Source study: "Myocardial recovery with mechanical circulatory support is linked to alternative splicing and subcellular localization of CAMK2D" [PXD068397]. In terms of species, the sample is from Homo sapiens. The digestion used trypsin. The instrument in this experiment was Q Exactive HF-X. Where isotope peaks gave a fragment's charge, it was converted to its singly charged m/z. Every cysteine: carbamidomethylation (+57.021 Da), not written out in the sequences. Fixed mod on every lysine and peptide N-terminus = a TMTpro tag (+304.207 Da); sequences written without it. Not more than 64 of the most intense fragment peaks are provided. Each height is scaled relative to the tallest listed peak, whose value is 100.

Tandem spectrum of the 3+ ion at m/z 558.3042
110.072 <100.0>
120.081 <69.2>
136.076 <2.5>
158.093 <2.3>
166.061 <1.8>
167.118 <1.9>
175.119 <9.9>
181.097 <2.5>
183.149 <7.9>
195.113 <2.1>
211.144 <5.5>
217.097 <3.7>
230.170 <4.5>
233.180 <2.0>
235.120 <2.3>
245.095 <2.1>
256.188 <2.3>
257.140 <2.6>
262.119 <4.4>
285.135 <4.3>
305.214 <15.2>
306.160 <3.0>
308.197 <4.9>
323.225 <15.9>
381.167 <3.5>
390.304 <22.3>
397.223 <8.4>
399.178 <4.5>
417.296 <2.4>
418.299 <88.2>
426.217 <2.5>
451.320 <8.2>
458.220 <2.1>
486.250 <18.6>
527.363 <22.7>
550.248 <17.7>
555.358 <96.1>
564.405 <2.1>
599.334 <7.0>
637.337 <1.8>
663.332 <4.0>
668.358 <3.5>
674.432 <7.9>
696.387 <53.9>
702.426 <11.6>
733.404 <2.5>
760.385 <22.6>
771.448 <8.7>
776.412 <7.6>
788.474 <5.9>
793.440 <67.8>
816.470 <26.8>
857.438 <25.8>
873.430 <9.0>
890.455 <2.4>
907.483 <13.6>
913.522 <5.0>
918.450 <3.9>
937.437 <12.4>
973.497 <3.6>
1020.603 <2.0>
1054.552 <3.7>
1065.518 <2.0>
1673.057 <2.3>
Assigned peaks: 175.119 (y1); 306.160 (y2); 550.248 (y4); 663.332 (y5); 760.385 (y6); 857.438 (y7); 418.299 (b1); 555.358 (b2); 702.426 (b3); 816.470 (b4); 913.522 (b5); 158.093 (y1-NH3); 486.250 (y4-CH4SO); 599.334 (y5-CH4SO); 696.387 (y6-CH4SO); 793.440 (y7-CH4SO); 907.483 (y8-CH4SO); 1054.552 (y9-CH4SO); 390.304 (a1); 527.363 (a2); 674.432 (a3); 788.474 (a4); 167.118 (internal PP-CO); 183.149 (internal PL-CO); 195.113 (internal PP); 211.144 (internal PL); 245.095 (internal PM(ox)); 257.140 (internal HF-CO); 262.119 (internal FN); 285.135 (internal HF); 308.197 (internal PPL); 399.178 (internal HFN); 110.072 (Imm-H); 120.081 (Imm-F); 305.214 (cleaved tag)
Assignment: IHFNPPLPM(ox)MR (high, 95%) / IHFNPPLPMM(ox)R (very low, 5%)
Positional isomers that this scan does not fully resolve.
Modified residues: oxidation on M9 | Calculated monoisotopic mass: 1671.8914 Da | Matched intensity: 86% | Observed mass: 1671.891 Da